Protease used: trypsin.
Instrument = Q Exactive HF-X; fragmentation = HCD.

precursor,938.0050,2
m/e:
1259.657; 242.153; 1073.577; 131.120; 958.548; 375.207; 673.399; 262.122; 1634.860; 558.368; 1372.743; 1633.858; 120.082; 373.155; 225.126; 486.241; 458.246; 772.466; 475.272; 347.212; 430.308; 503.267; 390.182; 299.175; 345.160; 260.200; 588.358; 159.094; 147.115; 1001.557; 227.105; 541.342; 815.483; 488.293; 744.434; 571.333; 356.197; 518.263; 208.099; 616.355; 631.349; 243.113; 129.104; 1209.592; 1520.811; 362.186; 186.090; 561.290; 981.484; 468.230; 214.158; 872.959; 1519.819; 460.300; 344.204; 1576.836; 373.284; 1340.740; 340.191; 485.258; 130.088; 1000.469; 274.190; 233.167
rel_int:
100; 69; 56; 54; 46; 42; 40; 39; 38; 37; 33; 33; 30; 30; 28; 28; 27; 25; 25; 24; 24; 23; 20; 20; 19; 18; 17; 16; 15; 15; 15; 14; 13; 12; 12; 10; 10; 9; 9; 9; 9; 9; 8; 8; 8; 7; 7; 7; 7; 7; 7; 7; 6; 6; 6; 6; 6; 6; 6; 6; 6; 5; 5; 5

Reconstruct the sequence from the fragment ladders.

A precursor at m/z 938.0050 with charge 2+ means a neutral mass of 1873.995 Da.

y ladder as read from the C-terminus, with water plus a proton (19.018) as the base:
y1 147.115: +128.097 = K
y2 260.200: +113.085 = L/I
y3 373.284: +113.084 = L/I
y4 430.308: +57.024 = G
y5 558.368: +128.060 = Q
y6 673.399: +115.031 = D
y7 772.466: +99.067 = V
y8 958.548: +186.082 = W
y9 1073.577: +115.029 = D
y10 1259.657: +186.080 = W
y11 1372.743: +113.086 = L/I
y12 1519.819: +147.076 = F
y13 1576.836: +57.017 = G
y14 1633.858: +57.022 = G
From: last y ion; to: whole peptide (MH+); difference: 241.14 = a gap that may be L/I + Q (this step gives no order)

In the b series, reading runs from the N-terminus and begins at a proton (1.007):
b2 242.153: +241.146 = a gap that may be L/I + Q (this step gives no order)
b3 299.175: +57.022 = G
b4 356.197: +57.022 = G
b5 503.267: +147.070 = F
b6 616.355: +113.088 = L/I

Result: <241.146>GGFLWDWVDQGLLK, incomplete where a mass is shown. Mass does not tell L from I, so L stands for either.

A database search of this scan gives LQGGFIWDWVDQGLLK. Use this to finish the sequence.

LQ accounts for the 241.146 gap (calc. 241.143).
Its calculated mass is 1873.973 Da, and the precursor gives 1873.995.

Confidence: 99%
Peak identities: 120.082 imm. F | 129.104 y1-H2O | 130.088 y1-NH3 | 147.115 y1 | 159.094 imm. W | 186.090 internal QG | 214.158 a2 | 225.126 b2-NH3 | 242.153 b2 | 243.113 internal QGG | 260.200 y2 | 262.122 internal GGF | 299.175 b3 | 356.197 b4 | 373.284 y3 | 375.207 internal GGFI | 390.182 internal QGGF | 430.308 y4 | 475.272 a5 | 485.258 b5-H2O | 486.241 b5-NH3 | 503.267 b5 | 541.342 y5-NH3 | 558.368 y5 | 588.358 a6 | 616.355 b6 | 673.399 y6 | 772.466 y7 | 958.548 y8 | 1073.577 y9 | 1259.657 y10 | 1372.743 y11 | 1519.819 y12 | 1520.811 y12 isotope | 1576.836 y13 | 1633.858 y14 | 1634.860 y14 isotope